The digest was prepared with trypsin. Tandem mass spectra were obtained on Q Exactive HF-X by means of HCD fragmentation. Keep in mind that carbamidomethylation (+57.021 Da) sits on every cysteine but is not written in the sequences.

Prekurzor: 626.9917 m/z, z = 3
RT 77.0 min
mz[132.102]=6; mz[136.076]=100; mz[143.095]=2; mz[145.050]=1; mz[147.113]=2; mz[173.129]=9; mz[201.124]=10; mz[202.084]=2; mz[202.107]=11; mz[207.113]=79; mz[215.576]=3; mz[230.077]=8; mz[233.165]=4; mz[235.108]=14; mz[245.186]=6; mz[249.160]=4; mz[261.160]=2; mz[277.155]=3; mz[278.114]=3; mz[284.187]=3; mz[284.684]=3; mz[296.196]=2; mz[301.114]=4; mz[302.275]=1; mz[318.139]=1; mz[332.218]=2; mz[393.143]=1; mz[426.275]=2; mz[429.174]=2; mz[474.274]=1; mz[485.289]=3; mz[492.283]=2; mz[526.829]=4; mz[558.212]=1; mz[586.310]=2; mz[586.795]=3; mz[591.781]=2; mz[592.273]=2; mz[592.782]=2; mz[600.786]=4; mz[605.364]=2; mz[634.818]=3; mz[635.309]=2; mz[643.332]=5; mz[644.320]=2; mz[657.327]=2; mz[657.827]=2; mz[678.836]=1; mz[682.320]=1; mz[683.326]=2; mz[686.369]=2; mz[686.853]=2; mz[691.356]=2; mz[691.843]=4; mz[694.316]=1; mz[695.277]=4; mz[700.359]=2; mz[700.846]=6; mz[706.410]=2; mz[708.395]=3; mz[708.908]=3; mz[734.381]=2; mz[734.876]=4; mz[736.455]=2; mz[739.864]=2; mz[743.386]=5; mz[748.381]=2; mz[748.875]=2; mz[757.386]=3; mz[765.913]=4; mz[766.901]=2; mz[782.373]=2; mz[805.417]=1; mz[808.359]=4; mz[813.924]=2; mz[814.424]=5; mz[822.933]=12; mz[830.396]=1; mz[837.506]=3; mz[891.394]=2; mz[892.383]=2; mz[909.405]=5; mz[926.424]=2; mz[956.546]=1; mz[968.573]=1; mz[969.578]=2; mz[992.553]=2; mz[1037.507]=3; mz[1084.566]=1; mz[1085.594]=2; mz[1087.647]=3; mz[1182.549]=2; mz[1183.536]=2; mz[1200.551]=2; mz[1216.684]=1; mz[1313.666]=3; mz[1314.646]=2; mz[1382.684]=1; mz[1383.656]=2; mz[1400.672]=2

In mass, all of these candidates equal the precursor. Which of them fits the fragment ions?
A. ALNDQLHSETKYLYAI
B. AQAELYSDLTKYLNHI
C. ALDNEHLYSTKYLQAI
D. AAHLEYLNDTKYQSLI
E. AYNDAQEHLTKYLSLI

Answer: E (AYNDAQEHLTKYLSLI). The number of matched b and y ions is 4 for A, 3 for B, 1 for C, 3 for D and 11 for E.

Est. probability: 0.99
Peak annotations:
mz,ion
132.102,y1
245.186,y2
332.218,y3
736.455,y6
837.506,y7
1087.647,y9
1216.684,y10
708.395,y12++
765.913,y13++
822.933,y14++
235.108,b2
757.386,y13-NH3++
813.924,y14-H2O++
814.424,y14-NH3++
207.113,a2
173.129,LS-CO internal
201.124,LS internal
202.084,ND-CO internal
230.077,ND internal
249.160,YL-CO internal
277.155,YL internal
278.114,YN internal
301.114,NDA internal
393.143,YND internal
429.174,NDAQ internal
492.283,KYLS internal
136.076,Y immonium